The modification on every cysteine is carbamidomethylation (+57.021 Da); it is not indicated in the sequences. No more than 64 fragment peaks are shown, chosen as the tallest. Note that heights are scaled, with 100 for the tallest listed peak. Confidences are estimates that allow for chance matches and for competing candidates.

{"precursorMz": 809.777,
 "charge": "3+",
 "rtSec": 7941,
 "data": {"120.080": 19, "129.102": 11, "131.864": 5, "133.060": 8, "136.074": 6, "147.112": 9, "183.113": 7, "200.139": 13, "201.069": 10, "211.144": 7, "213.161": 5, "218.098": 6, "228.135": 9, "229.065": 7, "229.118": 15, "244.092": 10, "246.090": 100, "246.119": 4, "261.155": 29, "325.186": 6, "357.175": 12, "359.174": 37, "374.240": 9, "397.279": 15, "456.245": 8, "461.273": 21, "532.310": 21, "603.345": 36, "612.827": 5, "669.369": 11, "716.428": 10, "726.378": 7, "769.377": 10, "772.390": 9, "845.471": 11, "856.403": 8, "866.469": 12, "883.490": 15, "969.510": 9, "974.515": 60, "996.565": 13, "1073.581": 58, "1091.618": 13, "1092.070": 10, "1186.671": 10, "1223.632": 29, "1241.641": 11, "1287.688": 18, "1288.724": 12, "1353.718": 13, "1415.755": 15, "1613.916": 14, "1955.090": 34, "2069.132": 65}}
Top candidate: MNIIDQVK[+70.0419]QTLVEEIAASINK (75%)
Matched peaks:
246.090,b2
2069.132,y18
974.515,y9
1073.581,y10
359.174,b3
603.345,y6
1223.632,b10-H2O
261.155,y2
461.273,y4
532.310,y5
229.118,internal ID
1415.755,y13
1613.916,y14
1091.618,y19²⁺
200.139,internal NI-CO
357.175,internal IDQ
1241.641,b10
129.102,y1-H2O
669.369,b11-NH3²⁺
845.471,y8
716.428,y7
1186.671,y11
244.092,internal DQ
374.240,y3
147.112,y1
228.135,internal NI
456.245,internal NIID
229.065,b2-NH3
218.098,a2
213.161,internal LV
612.827,b10-NH3²⁺

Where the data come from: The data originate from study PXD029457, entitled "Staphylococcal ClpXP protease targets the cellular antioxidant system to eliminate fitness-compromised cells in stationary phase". The sample originates from Staphylococcus aureus. Enzyme: trypsin. The peptides were measured on Orbitrap Fusion Lumos.